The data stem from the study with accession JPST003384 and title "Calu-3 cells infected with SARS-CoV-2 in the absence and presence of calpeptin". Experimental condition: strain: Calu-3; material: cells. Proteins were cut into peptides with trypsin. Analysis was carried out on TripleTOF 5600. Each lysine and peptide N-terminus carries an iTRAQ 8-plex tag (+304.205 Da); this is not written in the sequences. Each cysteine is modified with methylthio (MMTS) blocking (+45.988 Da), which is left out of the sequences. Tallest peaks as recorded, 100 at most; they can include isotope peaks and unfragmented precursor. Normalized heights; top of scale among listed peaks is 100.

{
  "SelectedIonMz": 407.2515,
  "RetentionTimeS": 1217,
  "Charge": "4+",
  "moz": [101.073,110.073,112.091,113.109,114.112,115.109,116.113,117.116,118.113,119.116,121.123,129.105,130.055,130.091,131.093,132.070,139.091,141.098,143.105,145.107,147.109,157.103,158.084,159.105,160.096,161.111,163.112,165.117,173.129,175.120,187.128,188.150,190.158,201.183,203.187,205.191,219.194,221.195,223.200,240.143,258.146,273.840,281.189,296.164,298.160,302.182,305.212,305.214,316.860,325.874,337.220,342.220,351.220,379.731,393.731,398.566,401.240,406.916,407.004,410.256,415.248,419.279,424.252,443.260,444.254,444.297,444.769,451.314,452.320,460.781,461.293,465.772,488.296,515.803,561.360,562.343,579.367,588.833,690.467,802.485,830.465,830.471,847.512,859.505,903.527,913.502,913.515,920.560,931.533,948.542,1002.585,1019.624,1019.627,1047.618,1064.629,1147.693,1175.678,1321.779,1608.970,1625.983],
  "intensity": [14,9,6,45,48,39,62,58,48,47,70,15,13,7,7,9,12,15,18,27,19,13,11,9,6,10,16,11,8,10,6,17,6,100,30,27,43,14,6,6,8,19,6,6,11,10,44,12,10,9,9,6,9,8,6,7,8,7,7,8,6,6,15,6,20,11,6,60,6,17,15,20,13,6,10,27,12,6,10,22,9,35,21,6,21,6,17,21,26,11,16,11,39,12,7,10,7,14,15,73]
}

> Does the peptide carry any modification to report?
No.

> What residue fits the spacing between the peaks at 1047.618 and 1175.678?
Subtraction gives 128.060, which matches the residue mass of glutamine (Q) (128.059).

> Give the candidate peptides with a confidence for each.
RRTETVQK - 0.85

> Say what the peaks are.
113.109 is tag reporter; 114.112 is tag reporter; 115.109 is tag reporter; 116.113 is tag reporter; 117.116 is tag reporter; 118.113 is tag reporter; 119.116 is tag reporter; 305.212 is intact tag; 316.860 is b5^3; 351.220 is b3-NH3^2; 415.248 is b4-H2O^2; 424.252 is b4^2; 451.314 is y1; 452.320 is y1 iso1; 465.772 is b5-H2O^2; 515.803 is b6-NH3^2; 561.360 is y2-H2O; 562.343 is y2-NH3; 579.367 is y2; 690.467 is a3; 830.471 is b4-NH3; 847.512 is b4; 931.533 is b5-NH3; 948.542 is b5; 1019.624 is a6; 1047.618 is b6; 1147.693 is y7-H2O; 1175.678 is b7; 1625.983 is prec

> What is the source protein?
Chloride intracellular channel protein 1 (CLIC1, O00299), residues 50 to 57.

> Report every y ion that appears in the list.
y1 and y2.